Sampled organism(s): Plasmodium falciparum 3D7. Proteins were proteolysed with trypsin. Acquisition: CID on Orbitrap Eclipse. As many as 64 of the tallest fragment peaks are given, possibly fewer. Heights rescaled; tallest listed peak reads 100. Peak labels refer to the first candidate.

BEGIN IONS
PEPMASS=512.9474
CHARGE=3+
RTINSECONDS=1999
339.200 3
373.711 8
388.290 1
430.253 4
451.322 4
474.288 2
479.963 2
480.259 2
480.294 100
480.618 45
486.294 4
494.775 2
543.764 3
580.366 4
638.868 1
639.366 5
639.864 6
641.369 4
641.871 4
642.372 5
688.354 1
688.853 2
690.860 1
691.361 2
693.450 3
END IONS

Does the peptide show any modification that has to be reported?
Yes, modified as follows: a TMTpro tag on the N-terminus, phosphorylation on S4 and a TMTpro tag on K7.

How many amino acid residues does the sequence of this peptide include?
Length: 7 residues.

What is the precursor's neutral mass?
1535.820 Da; that is (m/z − 1.00728) times 3.

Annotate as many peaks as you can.
451.322: y1 | 580.366: y2 | 693.450: y3 | 339.200: b3++ | 543.764: b6++ | 373.711: b4-H3PO4++ | 430.253: b5-H3PO4++ | 494.775: b6-H3PO4++ | 480.294: p-H3PO4+++

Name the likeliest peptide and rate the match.
[TMTpro]-RSES[Phospho]LEK[TMTpro] [85%]; or [TMTpro]-RS[Phospho]ESLEK[TMTpro] [10%]
The fragments leave the site open.

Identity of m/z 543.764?
Ion b6++ is the peak at m/z 543.764: the first 6 residues (RSESLE), charge 2+.

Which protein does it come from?
MtN3-like protein (PF3D7_0216600, O96245), residues 674 to 680.

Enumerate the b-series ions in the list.
b3 and b6.

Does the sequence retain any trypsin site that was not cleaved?
The count is 1, after R1.